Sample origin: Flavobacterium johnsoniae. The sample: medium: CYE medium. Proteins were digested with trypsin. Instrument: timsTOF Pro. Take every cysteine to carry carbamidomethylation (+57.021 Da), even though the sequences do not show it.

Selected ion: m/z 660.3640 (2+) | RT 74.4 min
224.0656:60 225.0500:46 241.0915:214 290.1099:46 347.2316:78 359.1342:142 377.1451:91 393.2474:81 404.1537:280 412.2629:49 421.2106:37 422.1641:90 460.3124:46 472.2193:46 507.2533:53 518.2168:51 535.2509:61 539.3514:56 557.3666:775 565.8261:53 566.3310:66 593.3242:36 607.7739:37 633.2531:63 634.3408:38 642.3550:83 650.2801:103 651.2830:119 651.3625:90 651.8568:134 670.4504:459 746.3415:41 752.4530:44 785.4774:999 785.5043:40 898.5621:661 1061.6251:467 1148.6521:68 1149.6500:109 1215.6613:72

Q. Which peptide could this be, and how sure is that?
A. {"NGSYLDLPLSIK": "99%"}

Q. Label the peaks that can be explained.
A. 347.2316 -> y3; 460.3124 -> y4; 557.3666 -> y5; 670.4504 -> y6; 785.4774 -> y7; 393.2474 -> y7^2; 898.5621 -> y8; 1061.6251 -> y9; 1148.6521 -> y10; 422.1641 -> b4; 535.2509 -> b5; 650.2801 -> b6; 539.3514 -> y5-H2O; 565.8261 -> y10-H2O^2; 241.0915 -> b3-H2O; 404.1537 -> b4-H2O; 633.2531 -> b6-NH3; 746.3415 -> b7-NH3; 507.2533 -> a5; 651.3625 -> parent-H2O^2; 651.8568 -> parent-NH3^2; 421.2106 -> internal GSYL; 566.3310 -> y10-H2O^2+i

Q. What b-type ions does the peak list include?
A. b4, b5 and b6.